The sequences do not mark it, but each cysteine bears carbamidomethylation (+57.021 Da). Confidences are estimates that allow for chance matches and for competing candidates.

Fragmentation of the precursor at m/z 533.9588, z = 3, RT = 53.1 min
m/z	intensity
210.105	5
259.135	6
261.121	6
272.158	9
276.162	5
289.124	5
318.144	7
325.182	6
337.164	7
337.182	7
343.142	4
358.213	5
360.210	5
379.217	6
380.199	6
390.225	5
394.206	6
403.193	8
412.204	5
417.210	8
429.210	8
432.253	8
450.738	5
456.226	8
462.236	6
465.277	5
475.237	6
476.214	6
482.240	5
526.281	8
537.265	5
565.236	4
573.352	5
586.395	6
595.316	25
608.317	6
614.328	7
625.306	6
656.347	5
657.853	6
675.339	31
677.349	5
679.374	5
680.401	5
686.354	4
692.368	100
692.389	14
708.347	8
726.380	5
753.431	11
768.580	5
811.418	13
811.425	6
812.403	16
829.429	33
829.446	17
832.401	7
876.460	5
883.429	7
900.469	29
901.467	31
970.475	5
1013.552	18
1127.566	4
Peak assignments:
692.368: y_6
829.429: y_7
675.339: y_6-NH3
901.467: y_8 iso1
900.469: y_8
595.316: y_5
1013.552: y_9
812.403: y_7-NH3
811.418: y_7-H2O
753.431: b_8-H2O
272.158: internal TGL
432.253: y_4
417.210: internal PYGV
318.144: internal PYG
883.429: y_8-NH3
261.121: internal PY
657.853: y_12^2+
325.182: b_4-H2O
259.135: y_2-NH3
450.738: y_8^2+
276.162: y_2
358.213: y_3-NH3
1127.566: y_10-NH3
Candidate: IATGLMLAHPYGVTR
How sure: 0.99
Modified residues: none
Elemental formula: C72H118N20O19S
Precursor mass error: -3.6 ppm
Share of listed intensity explained: 60%
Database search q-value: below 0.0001
Measured neutral mass: 1598.855 Da
Stretches of unproven order: I1-T3, G4-M6, G12-V13, T14-R15

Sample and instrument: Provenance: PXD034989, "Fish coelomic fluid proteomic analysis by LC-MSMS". The protease used was trypsin. Note that the instrument was timsTOF Pro.